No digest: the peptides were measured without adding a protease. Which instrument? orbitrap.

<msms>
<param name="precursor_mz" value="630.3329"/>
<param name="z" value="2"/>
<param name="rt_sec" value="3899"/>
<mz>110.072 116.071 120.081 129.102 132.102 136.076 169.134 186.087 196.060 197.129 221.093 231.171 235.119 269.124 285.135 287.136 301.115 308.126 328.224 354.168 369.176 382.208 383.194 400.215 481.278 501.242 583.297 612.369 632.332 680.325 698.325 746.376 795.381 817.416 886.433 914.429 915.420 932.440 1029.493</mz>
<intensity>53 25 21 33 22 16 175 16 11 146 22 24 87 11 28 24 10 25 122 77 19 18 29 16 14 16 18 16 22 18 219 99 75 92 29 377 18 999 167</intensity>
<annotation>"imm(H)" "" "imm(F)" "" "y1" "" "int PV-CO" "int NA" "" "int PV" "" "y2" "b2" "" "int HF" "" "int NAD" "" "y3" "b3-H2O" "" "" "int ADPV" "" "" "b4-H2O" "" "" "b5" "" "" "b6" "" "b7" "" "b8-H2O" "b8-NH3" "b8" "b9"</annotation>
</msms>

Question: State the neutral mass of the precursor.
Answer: The calculation (m/z − 1.00728) × 2 returns 1258.651 Da.

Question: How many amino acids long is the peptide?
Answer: It contains 11 residues.

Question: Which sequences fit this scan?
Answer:
1) HPHFLNADPVL - 99%

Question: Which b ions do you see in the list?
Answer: b2, b5, b6, b7, b8 and b9.

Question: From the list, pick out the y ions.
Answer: y1, y2 and y3.

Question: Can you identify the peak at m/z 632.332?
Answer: m/z 632.332 = b5; the first 5 residues (HPHFL), charge 1+.

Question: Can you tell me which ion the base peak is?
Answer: The ion observed at m/z 932.440 is b8. It represents the first 8 residues (HPHFLNAD), charge 1+.